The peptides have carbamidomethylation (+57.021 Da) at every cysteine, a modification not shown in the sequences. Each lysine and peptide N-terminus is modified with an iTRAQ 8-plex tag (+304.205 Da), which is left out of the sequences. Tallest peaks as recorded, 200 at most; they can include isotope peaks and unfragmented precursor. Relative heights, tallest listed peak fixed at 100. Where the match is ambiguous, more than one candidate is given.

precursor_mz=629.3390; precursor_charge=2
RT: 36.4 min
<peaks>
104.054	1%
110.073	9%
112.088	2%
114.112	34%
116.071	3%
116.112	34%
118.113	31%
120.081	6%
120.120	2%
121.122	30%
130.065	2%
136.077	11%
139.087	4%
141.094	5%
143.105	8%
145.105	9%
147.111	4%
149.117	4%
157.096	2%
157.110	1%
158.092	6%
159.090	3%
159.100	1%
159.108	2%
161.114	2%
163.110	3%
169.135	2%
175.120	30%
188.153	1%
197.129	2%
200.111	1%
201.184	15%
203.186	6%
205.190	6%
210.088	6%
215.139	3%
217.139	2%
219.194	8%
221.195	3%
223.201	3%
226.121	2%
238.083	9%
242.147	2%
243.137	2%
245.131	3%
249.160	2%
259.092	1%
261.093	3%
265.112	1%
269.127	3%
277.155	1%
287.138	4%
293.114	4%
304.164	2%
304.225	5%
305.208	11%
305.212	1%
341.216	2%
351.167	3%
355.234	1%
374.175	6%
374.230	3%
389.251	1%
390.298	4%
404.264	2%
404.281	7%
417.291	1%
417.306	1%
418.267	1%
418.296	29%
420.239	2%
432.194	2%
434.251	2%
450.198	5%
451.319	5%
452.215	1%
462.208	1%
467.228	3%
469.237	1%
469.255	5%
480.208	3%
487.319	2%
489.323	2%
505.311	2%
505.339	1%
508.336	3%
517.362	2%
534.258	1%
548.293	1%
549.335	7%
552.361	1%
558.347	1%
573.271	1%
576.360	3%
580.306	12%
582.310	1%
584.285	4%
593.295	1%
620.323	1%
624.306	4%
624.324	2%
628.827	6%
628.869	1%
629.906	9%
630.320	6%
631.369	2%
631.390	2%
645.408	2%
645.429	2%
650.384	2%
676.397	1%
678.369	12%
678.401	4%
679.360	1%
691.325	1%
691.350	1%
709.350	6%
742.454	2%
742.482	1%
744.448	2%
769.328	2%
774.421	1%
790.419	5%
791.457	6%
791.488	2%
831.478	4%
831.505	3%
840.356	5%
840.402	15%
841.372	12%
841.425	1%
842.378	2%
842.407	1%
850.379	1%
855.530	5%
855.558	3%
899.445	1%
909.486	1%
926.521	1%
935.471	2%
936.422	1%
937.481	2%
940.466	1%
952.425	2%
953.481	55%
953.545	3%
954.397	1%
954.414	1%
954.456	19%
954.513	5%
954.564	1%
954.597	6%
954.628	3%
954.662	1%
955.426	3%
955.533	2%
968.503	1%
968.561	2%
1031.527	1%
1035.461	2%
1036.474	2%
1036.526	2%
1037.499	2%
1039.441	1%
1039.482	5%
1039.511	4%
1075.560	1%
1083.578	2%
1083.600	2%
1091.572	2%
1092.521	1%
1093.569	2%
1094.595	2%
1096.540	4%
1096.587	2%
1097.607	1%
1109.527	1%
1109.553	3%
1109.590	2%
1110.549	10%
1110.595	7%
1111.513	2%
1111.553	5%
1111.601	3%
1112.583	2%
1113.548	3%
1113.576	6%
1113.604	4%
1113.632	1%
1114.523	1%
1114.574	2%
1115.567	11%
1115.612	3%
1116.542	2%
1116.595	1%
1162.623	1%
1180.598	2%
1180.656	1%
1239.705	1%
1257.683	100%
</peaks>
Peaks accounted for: y1 +R at 175.12; y2 +E at 304.16; y3 +Y at 467.23; y4 +L at 580.31; y5 +E at 709.35; y6 +M at 840.40; b1 +L at 418.30; b2 +M at 549.34; b3 +E at 678.37; b4 +L at 791.46; b5 +Y at 954.51; b6 +E at 1083.58; y1-NH3 at 158.09; y2-NH3 at 287.14; y3-NH3 at 450.20; y5-H2O at 691.35; a1 at 390.30; a3 at 650.38; parent at 1257.68; internal MEL at 374.18; immonium M at 104.05; immonium R-NH3 at 112.09; immonium Y at 136.08; whole tag at 305.21; reporter at 114.11; reporter at 116.11; reporter at 118.11; reporter at 120.12; reporter at 121.12
Assignment: LMELYER
Estimated confidence: confident, 99%
Close rivals: none found
PTMs: only the fixed ones
Calculated mass: 1256.6742 Da
Error: -8.5 ppm
Matched intensity: 41%
Protein's organism: Felis catus
Observed mass: 1256.663 Da

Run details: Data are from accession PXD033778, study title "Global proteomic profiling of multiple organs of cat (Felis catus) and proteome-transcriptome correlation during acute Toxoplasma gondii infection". Species sampled: Felis catus. The sample: time: 7 days post-infection. Peptides were produced with trypsin as the protease. The peptides were measured on TripleTOF 5600.